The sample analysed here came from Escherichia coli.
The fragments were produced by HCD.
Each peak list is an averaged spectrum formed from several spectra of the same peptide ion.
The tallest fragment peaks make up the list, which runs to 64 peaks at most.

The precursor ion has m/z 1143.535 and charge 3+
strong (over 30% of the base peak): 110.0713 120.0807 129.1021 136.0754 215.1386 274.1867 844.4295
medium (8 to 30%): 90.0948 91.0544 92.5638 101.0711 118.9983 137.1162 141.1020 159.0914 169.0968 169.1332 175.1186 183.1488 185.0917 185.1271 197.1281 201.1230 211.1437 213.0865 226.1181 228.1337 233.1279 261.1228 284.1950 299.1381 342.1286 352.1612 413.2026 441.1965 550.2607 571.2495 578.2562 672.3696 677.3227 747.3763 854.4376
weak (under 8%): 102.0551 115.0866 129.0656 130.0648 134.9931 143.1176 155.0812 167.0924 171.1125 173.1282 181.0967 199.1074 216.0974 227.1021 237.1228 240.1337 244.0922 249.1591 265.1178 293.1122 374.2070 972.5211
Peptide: PDEVHVDPYLCTYYYEINNQKPPFNDVR
Probability: 0.90
PTMs: none
Share of listed intensity explained: 53%
Protein match: Periplasmic oligopeptide-binding protein OppA (oppA, P23843)
Species: Escherichia coli
Matched peaks: [(136.0754, "Y immonium"), (844.4295, "y7"), (110.0713, "H immonium"), (274.1867, "y2"), (120.0807, "F immonium"), (342.1286, "b3"), (175.1186, "y1"), (578.2562, "b5"), (213.0865, "b2"), (101.0711, "Q immonium"), (185.0917, "a2"), (261.1228, "internal-PY"), (233.1279, "internal-PY-CO"), (571.2495, "internal-PPFND"), (677.3227, "b6"), (550.2607, "a5"), (441.1965, "b4"), (413.2026, "a4"), (747.3763, "y6"), (352.1612, "internal-HVD"), (228.1337, "internal-IN"), (102.0551, "E immonium"), (374.2070, "internal-PYL"), (972.5211, "y8"), (237.1228, "internal-TY-CO"), (265.1178, "internal-TY"), (293.1122, "internal-YE")]